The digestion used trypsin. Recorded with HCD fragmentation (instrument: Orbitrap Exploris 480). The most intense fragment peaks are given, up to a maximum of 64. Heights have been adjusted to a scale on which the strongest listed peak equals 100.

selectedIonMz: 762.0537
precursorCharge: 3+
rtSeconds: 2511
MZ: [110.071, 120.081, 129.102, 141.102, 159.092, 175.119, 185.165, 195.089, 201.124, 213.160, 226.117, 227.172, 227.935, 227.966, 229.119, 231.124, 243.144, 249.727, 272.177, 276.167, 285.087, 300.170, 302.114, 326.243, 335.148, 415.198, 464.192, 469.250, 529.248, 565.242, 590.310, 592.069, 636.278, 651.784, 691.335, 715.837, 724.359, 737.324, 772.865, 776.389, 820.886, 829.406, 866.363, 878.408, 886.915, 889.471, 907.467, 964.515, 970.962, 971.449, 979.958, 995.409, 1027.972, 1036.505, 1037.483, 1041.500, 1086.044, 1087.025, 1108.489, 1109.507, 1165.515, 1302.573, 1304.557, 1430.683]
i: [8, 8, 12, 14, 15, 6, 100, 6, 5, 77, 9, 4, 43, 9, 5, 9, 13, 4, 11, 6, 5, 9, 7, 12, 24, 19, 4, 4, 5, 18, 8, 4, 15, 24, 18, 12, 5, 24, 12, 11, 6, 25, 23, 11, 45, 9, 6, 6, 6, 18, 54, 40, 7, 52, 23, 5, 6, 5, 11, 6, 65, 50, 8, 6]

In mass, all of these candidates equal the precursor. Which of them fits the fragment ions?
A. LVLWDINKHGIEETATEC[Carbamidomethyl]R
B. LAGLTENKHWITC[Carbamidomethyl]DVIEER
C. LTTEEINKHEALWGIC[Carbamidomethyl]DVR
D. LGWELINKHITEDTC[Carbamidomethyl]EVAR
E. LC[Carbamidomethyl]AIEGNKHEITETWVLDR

LVLWDINKHGIEETATEC[Carbamidomethyl]R (A). The number of matched b and y ions is 22 for A, 3 for B, 2 for C, 2 for D and 2 for E.

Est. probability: 0.99
Assigned peaks: 175.119 (y1) | 335.148 (y2) | 464.192 (y3) | 565.242 (y4) | 636.278 (y5) | 737.324 (y6) | 866.363 (y7) | 995.409 (y8) | 1108.489 (y9) | 1165.515 (y10) | 1302.573 (y11) | 651.784 (y11++) | 1430.683 (y12) | 715.837 (y12++) | 772.865 (y13++) | 829.406 (y14++) | 886.915 (y15++) | 979.958 (y16++) | 1036.505 (y17++) | 691.335 (y17+++) | 1086.044 (y18++) | 724.359 (y18+++) | 213.160 (b2) | 326.243 (b3) | 820.886 (y14-NH3++) | 878.408 (y15-NH3++) | 970.962 (y16-H2O++) | 971.449 (y16-NH3++) | 1027.972 (y17-NH3++) | 185.165 (a2) | 195.089 (internal HG) | 201.124 (internal DI-CO) | 229.119 (internal DI) | 243.144 (internal NK) | 272.177 (internal LW-CO) | 300.170 (internal LW) | 302.114 (internal WD) | 415.198 (internal LWD) | 110.071 (imm(H)) | 159.092 (imm(W))